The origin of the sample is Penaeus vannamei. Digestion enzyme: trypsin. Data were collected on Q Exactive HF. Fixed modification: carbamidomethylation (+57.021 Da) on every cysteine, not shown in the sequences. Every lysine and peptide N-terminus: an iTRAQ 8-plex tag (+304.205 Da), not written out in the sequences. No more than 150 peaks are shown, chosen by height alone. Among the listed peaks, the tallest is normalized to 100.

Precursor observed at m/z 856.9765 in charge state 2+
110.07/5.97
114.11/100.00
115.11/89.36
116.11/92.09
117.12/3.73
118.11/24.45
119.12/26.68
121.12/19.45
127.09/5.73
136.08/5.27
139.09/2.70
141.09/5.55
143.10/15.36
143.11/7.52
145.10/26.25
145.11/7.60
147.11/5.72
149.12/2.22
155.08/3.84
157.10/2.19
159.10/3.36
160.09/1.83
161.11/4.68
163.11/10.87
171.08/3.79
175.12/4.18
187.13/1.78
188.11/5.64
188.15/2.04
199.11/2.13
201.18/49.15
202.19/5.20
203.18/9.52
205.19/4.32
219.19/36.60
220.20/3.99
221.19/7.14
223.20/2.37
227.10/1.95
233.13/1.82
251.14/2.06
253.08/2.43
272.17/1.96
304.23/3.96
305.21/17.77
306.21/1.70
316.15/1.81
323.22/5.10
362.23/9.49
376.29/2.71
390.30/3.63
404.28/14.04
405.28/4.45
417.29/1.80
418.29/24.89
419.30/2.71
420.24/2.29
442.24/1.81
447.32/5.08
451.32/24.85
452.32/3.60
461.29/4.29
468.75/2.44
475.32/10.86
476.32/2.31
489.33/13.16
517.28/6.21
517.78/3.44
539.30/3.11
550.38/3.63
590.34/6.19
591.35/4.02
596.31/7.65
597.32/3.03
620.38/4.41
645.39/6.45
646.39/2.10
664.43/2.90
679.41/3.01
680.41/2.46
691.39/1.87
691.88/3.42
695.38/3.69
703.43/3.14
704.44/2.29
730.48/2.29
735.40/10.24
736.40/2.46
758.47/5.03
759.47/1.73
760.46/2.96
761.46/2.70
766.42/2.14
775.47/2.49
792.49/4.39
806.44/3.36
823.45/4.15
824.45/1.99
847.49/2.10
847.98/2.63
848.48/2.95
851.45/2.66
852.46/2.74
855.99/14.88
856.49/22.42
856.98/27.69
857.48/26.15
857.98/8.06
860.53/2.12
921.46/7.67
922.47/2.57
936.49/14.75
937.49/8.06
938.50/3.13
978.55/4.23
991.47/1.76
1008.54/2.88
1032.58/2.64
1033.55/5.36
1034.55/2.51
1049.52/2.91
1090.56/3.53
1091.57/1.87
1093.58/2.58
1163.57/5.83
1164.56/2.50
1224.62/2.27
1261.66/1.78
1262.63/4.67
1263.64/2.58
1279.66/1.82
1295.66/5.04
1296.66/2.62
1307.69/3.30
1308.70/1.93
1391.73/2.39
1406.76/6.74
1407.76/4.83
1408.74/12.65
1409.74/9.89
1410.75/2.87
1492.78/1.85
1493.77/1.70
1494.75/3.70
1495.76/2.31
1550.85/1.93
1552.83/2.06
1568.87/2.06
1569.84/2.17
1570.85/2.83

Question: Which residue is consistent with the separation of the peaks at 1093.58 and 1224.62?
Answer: The spacing comes out at 131.04. That corresponds to methionine (M), residue mass 131.04.

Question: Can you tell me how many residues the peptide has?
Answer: The peptide has 10 residues.

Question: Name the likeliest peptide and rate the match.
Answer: LAMDADQNVK (very high, 99%)

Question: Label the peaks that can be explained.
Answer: 114.11 -> reporter; 116.11 -> reporter; 115.11 -> reporter; 856.98 -> prec²⁺; 119.12 -> reporter; 857.48 -> prec²⁺ isotope; 418.29 -> b1; 451.32 -> y1; 118.11 -> reporter; 121.12 -> reporter; 305.21 -> intact tag; 489.33 -> b2; 735.40 -> b4; 857.98 -> prec²⁺ 2nd isotope; 921.46 -> b6; 1163.57 -> b8; 1295.66 -> y9; 1262.63 -> b9; 620.38 -> b3; 792.49 -> y4; 978.55 -> y6; 117.12 -> reporter; 390.30 -> a1; 550.38 -> y2; 452.32 -> y1 isotope; 806.44 -> b5; 848.48 -> prec-H2O²⁺ isotope; 1049.52 -> b7; 664.43 -> y3; 419.30 -> b1 isotope; 847.98 -> prec-H2O²⁺; 1296.66 -> y9 isotope; 1093.58 -> y7; 1263.64 -> b9 isotope; 922.47 -> b6 isotope; 1164.56 -> b8 isotope; 775.47 -> y4-NH3; 736.40 -> b4 isotope; 1224.62 -> y8; 306.21 -> intact tag isotope